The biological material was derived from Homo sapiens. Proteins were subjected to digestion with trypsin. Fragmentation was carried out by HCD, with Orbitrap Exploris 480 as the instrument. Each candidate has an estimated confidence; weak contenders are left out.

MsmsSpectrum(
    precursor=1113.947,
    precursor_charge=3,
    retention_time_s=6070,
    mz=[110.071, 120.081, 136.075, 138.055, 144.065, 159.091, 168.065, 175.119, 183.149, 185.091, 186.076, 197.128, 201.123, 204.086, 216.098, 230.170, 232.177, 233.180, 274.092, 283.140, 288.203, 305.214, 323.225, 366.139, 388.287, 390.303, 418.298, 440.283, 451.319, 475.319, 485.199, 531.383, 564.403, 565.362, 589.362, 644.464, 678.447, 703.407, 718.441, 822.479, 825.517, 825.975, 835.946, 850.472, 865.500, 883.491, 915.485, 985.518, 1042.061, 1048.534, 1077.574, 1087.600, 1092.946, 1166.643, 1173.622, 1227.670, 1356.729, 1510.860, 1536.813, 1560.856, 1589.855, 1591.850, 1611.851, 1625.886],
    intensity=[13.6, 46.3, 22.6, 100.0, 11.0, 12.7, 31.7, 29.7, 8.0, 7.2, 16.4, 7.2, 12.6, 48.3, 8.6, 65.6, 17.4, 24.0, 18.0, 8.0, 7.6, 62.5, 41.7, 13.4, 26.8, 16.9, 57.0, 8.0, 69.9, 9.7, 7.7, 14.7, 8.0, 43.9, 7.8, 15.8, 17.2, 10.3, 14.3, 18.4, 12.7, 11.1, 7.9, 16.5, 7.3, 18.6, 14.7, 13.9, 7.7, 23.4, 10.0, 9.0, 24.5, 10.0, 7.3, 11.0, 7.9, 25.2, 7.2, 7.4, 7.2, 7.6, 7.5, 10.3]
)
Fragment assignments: 451.319: y1+, 565.362: y2+, 678.447: y3+, 825.517: y4+, 1227.670: y7+, 1510.860: y10+, 1625.886: y11+, 418.298: b1+, 475.319: b2+, 589.362: b3+, 703.407: b4+, 850.472: b5+, 915.485: b11++, 1048.534: b7-CH4SO+, 390.303: a1+, 822.479: a5+, 718.441: DGLK[TMTpro] internal, 120.081: F immonium, 305.214: tag ion
Call: [TMTpro]-IGNNFM[Oxidation]DGLK[TMTpro]DGIILC[Carbamidomethyl]EFINK[TMTpro]
Certainty: 0.99
Modified residues: a TMTpro tag on the N-terminus, oxidation on M6, a TMTpro tag on K10, carbamidomethylation on C16 and a TMTpro tag on K21
Theoretical neutral mass: 3338.8188 Da
Intensity explained: 39%
Cleavages seen: 12 of 20
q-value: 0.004
Source protein: Calponin-1 (CNN1, P51911)
Position in protein: 46-66
Species: Homo sapiens
Observed mass: 3338.819 Da
Residues whose order the peaks leave open: M6-K10, G12-I14, L15-E17